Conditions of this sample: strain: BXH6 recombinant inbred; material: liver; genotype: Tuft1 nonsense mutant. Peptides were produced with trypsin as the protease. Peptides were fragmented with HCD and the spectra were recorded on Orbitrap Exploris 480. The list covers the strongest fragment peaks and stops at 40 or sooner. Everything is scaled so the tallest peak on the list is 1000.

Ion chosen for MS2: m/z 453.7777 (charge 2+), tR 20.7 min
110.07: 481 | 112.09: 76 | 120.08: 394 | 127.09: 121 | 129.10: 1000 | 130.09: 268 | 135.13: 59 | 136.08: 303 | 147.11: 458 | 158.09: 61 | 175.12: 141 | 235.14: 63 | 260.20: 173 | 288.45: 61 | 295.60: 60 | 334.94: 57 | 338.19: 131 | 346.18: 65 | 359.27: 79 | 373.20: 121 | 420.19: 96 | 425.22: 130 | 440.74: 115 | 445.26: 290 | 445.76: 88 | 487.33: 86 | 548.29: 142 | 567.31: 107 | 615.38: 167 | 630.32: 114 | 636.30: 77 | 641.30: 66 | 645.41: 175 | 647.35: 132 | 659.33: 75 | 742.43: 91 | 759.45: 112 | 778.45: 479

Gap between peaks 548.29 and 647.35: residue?
Between the peaks lies a gap of 99.06, matching valine (V), for which the residue mass is 99.07.

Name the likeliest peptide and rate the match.
KYQQVLK, probability 0.99

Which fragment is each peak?
129.10: y1-H2O, 130.09: y1-NH3, 136.08: Y immonium, 147.11: y1, 260.20: y2, 359.27: y3, 420.19: int. YQQ, 445.26: parent-NH3++, 487.33: y4, 548.29: b4, 615.38: y5, 630.32: b5-NH3, 647.35: b5, 742.43: b6-H2O, 778.45: y6

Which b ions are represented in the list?
b4 and b5.